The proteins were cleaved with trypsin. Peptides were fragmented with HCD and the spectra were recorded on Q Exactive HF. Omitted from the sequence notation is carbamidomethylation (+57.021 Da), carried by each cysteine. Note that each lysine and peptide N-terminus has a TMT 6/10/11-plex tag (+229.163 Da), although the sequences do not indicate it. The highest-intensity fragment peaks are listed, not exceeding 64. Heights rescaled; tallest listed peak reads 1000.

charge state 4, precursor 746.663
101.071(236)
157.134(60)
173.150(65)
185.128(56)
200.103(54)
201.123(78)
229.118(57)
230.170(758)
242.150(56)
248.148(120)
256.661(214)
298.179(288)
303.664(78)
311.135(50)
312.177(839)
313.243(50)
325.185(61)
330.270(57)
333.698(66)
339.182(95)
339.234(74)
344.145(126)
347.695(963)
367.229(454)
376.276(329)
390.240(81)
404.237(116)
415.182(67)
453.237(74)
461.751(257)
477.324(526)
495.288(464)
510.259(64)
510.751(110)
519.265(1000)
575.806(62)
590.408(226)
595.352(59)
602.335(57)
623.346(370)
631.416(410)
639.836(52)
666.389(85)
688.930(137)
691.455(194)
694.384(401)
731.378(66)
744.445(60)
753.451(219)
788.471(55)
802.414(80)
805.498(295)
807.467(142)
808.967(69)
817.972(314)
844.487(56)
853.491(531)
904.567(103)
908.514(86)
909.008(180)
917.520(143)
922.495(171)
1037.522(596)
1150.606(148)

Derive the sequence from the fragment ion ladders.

Taking the precursor at m/z 746.663 with its charge of 4+, we get a neutral mass of 2982.623 Da.

Stepping through the y ions from the C-terminus, beginning from water plus a proton (19.018):
y1 376.276: +357.258 = K(+229.16)
y2 477.324: +101.048 = T
y3 590.408: +113.084 = L/I
y4 691.455: +101.047 = T
y5 805.498: +114.043 = N
y6 904.567: +99.069 = V
End of the y ladder to MH+: 2079.06 = residues left unassigned

The b-ion series, read from the N-terminus, with a start of 1.007 (one proton):
b1 367.229: +366.222 = H with the terminal +229.16
b2 495.288: +128.059 = Q
b3 623.346: +128.058 = Q
b4 694.384: +71.038 = A
b5 807.467: +113.083 = L/I
b6 922.495: +115.028 = D
b7 1037.522: +115.027 = D
b8 1150.606: +113.084 = L/I

b 1150.606 plus y 904.567 differs from the neutral mass plus two protons by 929.46 = residues left unassigned

The steps fix HQQALDDL<929.46>VNTLTK, where a mass stands for residues that they leave open. Mass does not tell L from I, so L stands for either.

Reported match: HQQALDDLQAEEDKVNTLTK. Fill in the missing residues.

The gap of 929.46 is QAEEDK(tmt), calculated 929.466.
Calculated mass 2982.623 Da; observed 2982.623 Da.

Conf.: 99%
Fragment annotation: 519.265 b7++, 347.695 b4++, 312.177 b3++, 230.170 cleaved tag, 1037.522 b7, 853.491 y11++, 477.324 y2, 495.288 b2, 367.229 b1, 631.416 y7++, 694.384 b4, 623.346 b3, 376.276 y1, 817.972 y10++, 805.498 y5, 461.751 b6++, 101.071 imm Q, 590.408 y3, 753.451 y9++, 691.455 y4, 909.008 y12-NH3++, 922.495 b6, 1150.606 b8, 917.520 y12++, 807.467 b5, 688.930 y8++, 344.145 internal-LDD, 248.148 b2++, 404.237 b5++, 510.751 b7-NH3++, 904.567 y6, 339.182 b4-NH3++, 908.514 y12-H2O++, 666.389 a4, 201.123 internal-LD-CO, 303.664 b3-NH3++, 453.237 b6-NH3++, 339.234 a1, 808.967 y10-H2O++, 415.182 internal-ALDD, 731.378 internal-EEDK, 510.259 b7-H2O++, 575.806 b8++, 744.445 y9-H2O++, 157.134 internal-AL-CO, 595.352 a3, 602.335 internal-EDK, 229.118 internal-LD, 242.150 internal-LQ, 844.487 y11-H2O++, 185.128 internal-AL, 788.471 y5-NH3, 200.103 internal-QA, 639.836 b9++